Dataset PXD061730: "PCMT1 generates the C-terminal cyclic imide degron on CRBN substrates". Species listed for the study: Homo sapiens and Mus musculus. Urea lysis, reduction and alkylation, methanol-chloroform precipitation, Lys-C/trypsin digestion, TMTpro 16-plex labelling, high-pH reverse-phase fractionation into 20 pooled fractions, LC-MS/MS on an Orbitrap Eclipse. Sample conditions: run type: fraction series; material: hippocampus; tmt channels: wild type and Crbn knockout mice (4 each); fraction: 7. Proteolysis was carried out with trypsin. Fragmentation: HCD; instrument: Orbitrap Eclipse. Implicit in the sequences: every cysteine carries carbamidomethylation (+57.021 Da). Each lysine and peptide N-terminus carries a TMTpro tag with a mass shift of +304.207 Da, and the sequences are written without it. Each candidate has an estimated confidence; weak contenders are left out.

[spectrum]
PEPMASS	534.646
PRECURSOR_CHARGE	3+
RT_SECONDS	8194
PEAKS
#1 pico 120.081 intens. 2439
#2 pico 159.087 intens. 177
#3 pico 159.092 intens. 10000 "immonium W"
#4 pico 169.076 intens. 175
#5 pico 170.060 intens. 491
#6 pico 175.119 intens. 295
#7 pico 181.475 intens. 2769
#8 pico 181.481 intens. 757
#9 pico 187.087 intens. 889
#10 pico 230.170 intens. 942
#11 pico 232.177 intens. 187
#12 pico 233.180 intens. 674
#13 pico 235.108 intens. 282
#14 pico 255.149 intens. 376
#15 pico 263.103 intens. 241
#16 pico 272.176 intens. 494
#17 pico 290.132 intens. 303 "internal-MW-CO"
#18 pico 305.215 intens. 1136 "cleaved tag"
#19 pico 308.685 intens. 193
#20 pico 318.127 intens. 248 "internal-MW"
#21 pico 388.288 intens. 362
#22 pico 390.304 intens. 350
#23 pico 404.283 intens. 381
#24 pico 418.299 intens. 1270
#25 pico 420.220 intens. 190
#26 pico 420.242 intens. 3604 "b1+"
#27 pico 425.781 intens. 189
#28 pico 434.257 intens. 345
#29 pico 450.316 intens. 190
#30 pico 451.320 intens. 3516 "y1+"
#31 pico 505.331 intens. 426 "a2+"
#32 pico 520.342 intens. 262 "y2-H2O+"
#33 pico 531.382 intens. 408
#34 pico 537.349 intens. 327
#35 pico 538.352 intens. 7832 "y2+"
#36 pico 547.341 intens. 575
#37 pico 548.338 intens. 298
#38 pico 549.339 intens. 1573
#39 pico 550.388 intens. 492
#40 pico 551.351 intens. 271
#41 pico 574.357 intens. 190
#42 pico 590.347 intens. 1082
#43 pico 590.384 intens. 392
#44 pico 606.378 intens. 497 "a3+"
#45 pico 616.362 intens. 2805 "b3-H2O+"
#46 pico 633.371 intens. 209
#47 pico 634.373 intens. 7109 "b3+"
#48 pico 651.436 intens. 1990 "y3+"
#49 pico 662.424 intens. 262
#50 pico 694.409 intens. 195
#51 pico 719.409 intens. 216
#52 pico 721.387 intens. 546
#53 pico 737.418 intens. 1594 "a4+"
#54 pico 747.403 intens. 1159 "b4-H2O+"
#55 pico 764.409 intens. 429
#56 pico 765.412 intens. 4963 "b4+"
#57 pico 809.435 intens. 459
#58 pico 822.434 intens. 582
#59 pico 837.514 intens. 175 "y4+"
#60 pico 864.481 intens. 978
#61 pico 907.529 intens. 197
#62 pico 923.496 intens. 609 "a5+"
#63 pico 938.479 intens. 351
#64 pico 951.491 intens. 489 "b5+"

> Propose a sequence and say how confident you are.
DITMWLSK
Est. probability: 0.99